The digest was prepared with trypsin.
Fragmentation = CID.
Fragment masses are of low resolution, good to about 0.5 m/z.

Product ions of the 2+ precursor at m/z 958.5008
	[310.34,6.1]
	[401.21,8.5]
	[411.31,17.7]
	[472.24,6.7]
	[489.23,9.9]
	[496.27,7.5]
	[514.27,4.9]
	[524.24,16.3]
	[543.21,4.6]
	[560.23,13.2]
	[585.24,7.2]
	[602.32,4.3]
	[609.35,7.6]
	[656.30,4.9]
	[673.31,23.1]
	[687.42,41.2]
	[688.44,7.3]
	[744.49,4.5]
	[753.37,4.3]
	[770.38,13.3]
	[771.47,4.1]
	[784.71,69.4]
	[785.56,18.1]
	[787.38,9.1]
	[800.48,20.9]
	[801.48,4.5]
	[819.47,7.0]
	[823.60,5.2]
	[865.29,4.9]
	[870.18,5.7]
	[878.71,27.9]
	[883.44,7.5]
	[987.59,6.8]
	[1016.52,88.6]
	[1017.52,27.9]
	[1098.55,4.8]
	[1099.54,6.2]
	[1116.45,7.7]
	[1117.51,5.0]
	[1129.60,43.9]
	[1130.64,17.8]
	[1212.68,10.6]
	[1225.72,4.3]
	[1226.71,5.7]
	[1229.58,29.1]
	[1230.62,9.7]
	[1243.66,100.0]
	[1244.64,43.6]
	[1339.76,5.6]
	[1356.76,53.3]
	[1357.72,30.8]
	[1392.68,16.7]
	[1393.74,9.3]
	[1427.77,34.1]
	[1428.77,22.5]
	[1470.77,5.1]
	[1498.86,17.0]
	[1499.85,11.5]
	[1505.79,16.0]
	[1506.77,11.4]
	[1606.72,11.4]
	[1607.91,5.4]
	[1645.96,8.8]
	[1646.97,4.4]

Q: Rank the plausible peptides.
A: AAQM(ox)AALNLSEIYLTYK (prob. 0.99)

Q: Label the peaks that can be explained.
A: 310.34 y2 | 401.21 b4-NH3 | 411.31 y3 | 472.24 b5-NH3 | 489.23 b5 | 524.24 y4 | 543.21 b6-NH3 | 560.23 b6 | 656.30 b7-NH3 | 673.31 b7 | 687.42 y5 | 688.44 y5+i | 770.38 b8-NH3 | 771.47 b8-NH3+i | 787.38 b8 | 800.48 y6 | 801.48 y6+i | 823.60 y14^2 | 883.44 b9-NH3 | 987.59 b10 | 1016.52 y8 | 1017.52 y8+i | 1098.55 b11-H2O | 1099.54 b11-NH3 | 1116.45 b11 | 1117.51 b11+i | 1129.60 y9 | 1130.64 y9+i | 1212.68 b12-NH3 | 1225.72 y10-H2O | 1226.71 y10-NH3 | 1229.58 b12 | 1230.62 b12+i | 1243.66 y10 | 1244.64 y10+i | 1339.76 y11-NH3 | 1356.76 y11 | 1357.72 y11+i | 1392.68 b13 | 1393.74 b13+i | 1427.77 y12 | 1428.77 y12+i | 1498.86 y13 | 1499.85 y13+i | 1505.79 b14 | 1506.77 b14+i | 1606.72 b15 | 1607.91 b15+i | 1645.96 y14 | 1646.97 y14+i

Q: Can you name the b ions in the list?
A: b5, b6, b7, b8, b10, b11, b12, b13, b14 and b15.

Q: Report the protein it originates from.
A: Tetratricopeptide repeat-like domain-containing protein (B9G79_08960, A0A1Z3N895, Bdellovibrio bacteriovorus), residues 135 to 151.